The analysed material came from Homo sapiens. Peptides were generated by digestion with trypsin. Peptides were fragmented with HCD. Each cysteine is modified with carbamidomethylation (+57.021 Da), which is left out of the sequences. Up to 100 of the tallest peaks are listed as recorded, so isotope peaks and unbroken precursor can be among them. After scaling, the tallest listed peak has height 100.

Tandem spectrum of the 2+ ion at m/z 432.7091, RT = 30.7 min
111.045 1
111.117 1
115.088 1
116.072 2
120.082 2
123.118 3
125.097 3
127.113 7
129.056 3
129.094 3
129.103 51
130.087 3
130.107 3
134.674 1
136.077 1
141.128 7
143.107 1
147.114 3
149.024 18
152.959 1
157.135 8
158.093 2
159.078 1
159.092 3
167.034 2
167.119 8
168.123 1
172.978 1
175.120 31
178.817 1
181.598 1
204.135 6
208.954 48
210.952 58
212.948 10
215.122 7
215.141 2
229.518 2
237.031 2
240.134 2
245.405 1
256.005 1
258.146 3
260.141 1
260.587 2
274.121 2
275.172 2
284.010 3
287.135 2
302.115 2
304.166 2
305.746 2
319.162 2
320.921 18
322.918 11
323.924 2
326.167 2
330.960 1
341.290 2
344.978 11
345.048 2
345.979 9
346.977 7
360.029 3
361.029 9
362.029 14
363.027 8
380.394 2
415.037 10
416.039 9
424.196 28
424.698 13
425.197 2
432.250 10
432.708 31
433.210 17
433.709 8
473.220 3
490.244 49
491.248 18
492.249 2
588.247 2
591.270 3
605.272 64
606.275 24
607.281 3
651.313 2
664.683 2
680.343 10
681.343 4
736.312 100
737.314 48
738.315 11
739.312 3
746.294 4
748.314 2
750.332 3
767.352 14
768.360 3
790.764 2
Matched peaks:
- 175.120: y1 +R
- 304.166: y2 +E
- 490.244: y3 +W
- 605.272: y4 +D
- 736.312: y5 +M
- 260.141: b2 +KM
- 158.093: y1-NH3
- 287.135: y2-NH3
- 473.220: y3-NH3
- 588.247: y4-NH3
- 424.196: p-NH3^2+
- 432.708: p^2+
- 159.092: Imm-W
- 424.698: p-NH3^2+ iso1
- 425.197: p-NH3^2+ iso2
- 433.210: p^2+ iso1
- 433.709: p^2+ iso2
- 491.248: y3 iso1
- 492.249: y3 iso2
- 606.275: y4 iso1
- 607.281: y4 iso2
- 737.314: y5 iso1
- 738.315: y5 iso2
- 739.312: y5 iso3
Putative IDs: {"KMDWER": "very strong, 99%"}
Modifications: none
Share of listed intensity explained: 50%
Backbone bonds with an ion: 5 of 5
Species: Homo sapiens
Neutral mass: 863.404 Da